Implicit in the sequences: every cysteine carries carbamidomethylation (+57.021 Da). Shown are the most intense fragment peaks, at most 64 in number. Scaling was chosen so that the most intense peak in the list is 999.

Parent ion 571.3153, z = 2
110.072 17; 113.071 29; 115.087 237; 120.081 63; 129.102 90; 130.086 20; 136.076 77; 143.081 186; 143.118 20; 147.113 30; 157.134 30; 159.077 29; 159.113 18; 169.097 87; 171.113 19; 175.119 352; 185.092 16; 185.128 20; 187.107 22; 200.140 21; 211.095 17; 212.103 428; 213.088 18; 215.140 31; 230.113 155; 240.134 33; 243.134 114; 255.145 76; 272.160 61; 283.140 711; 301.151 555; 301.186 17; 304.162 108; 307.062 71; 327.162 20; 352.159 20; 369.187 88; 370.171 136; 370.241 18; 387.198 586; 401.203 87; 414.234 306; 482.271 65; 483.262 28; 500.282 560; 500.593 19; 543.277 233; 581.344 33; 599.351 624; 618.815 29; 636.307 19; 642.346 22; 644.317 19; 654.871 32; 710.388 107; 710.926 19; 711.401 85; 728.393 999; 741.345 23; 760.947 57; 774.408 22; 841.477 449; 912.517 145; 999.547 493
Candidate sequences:
1. [+43.0058]-VSALEVLPDR (confidence 99%)
Theoretical neutral mass: 1140.6139 Da | Intensity explained: 86% | Cleavages seen: 8 of 9 | Protein: Spindlin-1 (SPIN1, Q9Y657) | Position in protein: 108-117 | Precursor neutral mass: 1140.616 Da
Fragment assignments:
- 115.087: a1
- 143.081: b1
- 157.134: int. AL-CO
- 159.077: int. SA
- 175.119: y1
- 185.092: int. PD-CO
- 185.128: int. AL
- 212.103: b2-H2O
- 213.088: int. PD
- 215.140: int. LE-CO
- 230.113: b2
- 243.134: int. LE
- 272.160: int. SAL
- 283.140: b3-H2O
- 301.151: b3
- 369.187: y3-H2O
- 370.171: y3-NH3
- 387.198: y3
- 401.203: int. SALE
- 414.234: b4
- 482.271: y4-H2O
- 500.282: y4
- 543.277: b5
- 581.344: y5-H2O
- 599.351: y5
- 642.346: b6
- 710.388: y6-H2O
- 728.393: y6
- 841.477: y7
- 912.517: y8
- 999.547: y9

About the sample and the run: Sample source (organism): Homo sapiens. Enzyme used for proteolysis: trypsin. Precursor fragmentation: HCD.